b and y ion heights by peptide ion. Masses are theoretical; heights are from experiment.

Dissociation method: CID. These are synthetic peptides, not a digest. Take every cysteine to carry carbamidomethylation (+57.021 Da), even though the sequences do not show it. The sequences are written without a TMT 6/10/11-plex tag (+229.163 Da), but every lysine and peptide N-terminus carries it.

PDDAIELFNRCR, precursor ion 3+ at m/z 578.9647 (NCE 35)
#1 <175.119, 0.043> y1
#2 <303.150, 0.021> y4²⁺
#3 <335.150, 0.064> y2
#4 <376.685, 0.192> y5²⁺
#5 <433.227, 0.787> y6²⁺
#6 <442.250, 0.223> b2
#7 <491.251, 0.021> y3
#8 <497.748, 0.043> y7²⁺
#9 <554.290, 0.074> y8²⁺
#10 <557.277, 1.000> b3
#11 <589.809, 0.809> y9²⁺
#12 <605.294, 0.032> y4
#13 <628.314, 0.383> b4
#14 <647.322, 0.479> y10²⁺
#15 <700.872, 0.106> b10²⁺
#16 <704.836, 0.085> y11²⁺
#17 <741.398, 0.202> b5
#18 <752.362, 0.064> y5
#19 <780.888, 0.362> b11²⁺
#20 <865.446, 0.021> y6
#21 <870.441, 0.426> b6
#22 <983.525, 0.085> b7

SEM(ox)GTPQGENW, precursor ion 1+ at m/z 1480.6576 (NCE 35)
#1 <446.245, 0.110> b2
#2 <593.280, 0.120> b3
#3 <650.302, 0.110> b4
#4 <730.315, 0.630> y6
#5 <751.349, 0.910> b5
#6 <831.363, 0.050> y7
#7 <848.402, 0.020> b6
#8 <888.385, 0.020> y8
#9 <976.461, 0.400> b7
#10 <1033.482, 0.160> b8
#11 <1035.420, 0.080> y9
#12 <1162.525, 0.810> b9
#13 <1164.463, 0.060> y10
#14 <1276.568, 1.000> b10

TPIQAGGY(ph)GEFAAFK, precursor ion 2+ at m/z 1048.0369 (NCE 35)
#1 <331.218, 0.110> b1
#2 <376.276, 0.120> y1
#3 <523.344, 0.190> y2
#4 <541.355, 0.110> b3
#5 <594.381, 0.140> y3
#6 <665.418, 0.100> y4
#7 <669.413, 0.170> b4
#8 <713.834, 0.010> y11²⁺
#9 <740.450, 0.140> b5
#10 <777.863, 0.020> y12²⁺
#11 <797.472, 0.050> b6
#12 <812.487, 0.150> y5
#13 <834.405, 0.030> y13²⁺
#14 <854.493, 0.030> b7
#15 <882.932, 0.230> y14²⁺
#16 <941.529, 0.020> y6
#17 <998.551, 1.000> y7
#18 <1097.523, 0.050> b8
#19 <1154.544, 0.010> b9
#20 <1241.581, 0.030> y8
#21 <1283.587, 0.070> b10
#22 <1298.602, 0.090> y9
#23 <1355.623, 0.260> y10
#24 <1426.661, 0.190> y11
#25 <1430.656, 0.040> b11
#26 <1501.693, 0.090> b12
#27 <1554.719, 0.020> y12
#28 <1572.730, 0.090> b13
#29 <1667.803, 0.050> y13
#30 <1719.798, 0.070> b14
#31 <1764.856, 0.260> y14

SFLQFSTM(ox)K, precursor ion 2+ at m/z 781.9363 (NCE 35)
#1 <317.202, 0.150> b1
#2 <376.276, 0.270> y1
#3 <464.271, 0.460> b2
#4 <523.311, 0.110> y2
#5 <550.305, 0.010> y7²⁺
#6 <577.355, 0.630> b3
#7 <624.359, 0.190> y3
#8 <705.413, 1.000> b4
#9 <711.391, 0.430> y4
#10 <852.482, 0.670> b5
#11 <858.459, 0.480> y5
#12 <939.514, 0.300> b6
#13 <986.518, 0.360> y6
#14 <1040.561, 0.220> b7
#15 <1099.602, 0.270> y7
#16 <1187.597, 0.110> b8
#17 <1246.670, 0.140> y8